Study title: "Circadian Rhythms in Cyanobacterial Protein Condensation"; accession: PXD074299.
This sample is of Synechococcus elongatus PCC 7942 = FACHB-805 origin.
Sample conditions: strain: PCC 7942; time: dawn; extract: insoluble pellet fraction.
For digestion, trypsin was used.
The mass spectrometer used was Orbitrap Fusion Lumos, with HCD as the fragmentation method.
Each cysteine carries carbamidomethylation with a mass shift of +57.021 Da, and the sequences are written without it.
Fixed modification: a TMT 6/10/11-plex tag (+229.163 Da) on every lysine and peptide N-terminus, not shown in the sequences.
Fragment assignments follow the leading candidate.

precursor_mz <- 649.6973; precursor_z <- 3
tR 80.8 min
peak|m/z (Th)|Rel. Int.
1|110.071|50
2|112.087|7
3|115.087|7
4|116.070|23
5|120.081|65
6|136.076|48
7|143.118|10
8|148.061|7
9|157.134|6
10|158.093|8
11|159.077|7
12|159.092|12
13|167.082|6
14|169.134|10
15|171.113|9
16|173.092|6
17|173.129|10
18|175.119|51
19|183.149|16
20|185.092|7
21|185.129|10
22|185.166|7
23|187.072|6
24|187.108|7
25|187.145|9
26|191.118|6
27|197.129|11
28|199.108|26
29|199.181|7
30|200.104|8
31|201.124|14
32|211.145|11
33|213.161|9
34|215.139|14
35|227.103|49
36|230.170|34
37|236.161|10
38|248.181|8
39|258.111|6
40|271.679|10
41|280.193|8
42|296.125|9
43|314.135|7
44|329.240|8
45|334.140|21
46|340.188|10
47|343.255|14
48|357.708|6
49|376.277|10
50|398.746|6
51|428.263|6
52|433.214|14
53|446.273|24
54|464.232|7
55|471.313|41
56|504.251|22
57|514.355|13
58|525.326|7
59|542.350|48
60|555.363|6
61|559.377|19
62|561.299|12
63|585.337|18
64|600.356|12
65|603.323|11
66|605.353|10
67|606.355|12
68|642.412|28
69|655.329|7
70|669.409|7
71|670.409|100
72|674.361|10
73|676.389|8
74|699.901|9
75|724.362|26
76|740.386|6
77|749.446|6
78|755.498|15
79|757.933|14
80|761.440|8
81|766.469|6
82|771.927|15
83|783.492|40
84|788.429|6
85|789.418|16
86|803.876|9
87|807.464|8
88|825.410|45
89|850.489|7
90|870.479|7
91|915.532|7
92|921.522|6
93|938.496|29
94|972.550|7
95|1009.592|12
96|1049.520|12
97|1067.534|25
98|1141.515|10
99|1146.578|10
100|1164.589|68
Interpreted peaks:
mz,ion
175.119,y1
446.273,y4
561.299,y5
724.362,y6
825.410,y7
938.496,y8
1067.534,y9
1164.589,y10
343.255,b1
471.313,b2
542.350,b3
670.409,b4
783.492,b5
1009.592,b7
158.093,y1-NH3
428.263,y4-H2O
1049.520,y9-H2O
1146.578,y10-H2O
525.326,b3-NH3
766.469,b5-NH3
514.355,a3
642.412,a4
755.498,a5
157.134,internal-IA-CO
173.129,internal-SI-CO
183.149,internal-LP-CO
185.129,internal-IA
187.145,internal-LT-CO
197.129,internal-LT-H2O
199.108,internal-PE-CO
200.104,internal-QA
201.124,internal-SI
211.145,internal-LP
215.139,internal-LT
227.103,internal-PE
340.188,internal-LPE
112.087,R-NH3 immonium
136.076,Y immonium
230.170,intact tag
Peptide: LQAQLPELTYDSIAR
Posterior probability: 99%
Theoretical neutral mass: 1946.0676 Da
Precursor error: +1.3 ppm
Matched intensity: 58%
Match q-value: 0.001
Measured neutral mass: 1946.070 Da
Order not fixed by the main ion series: S12-A14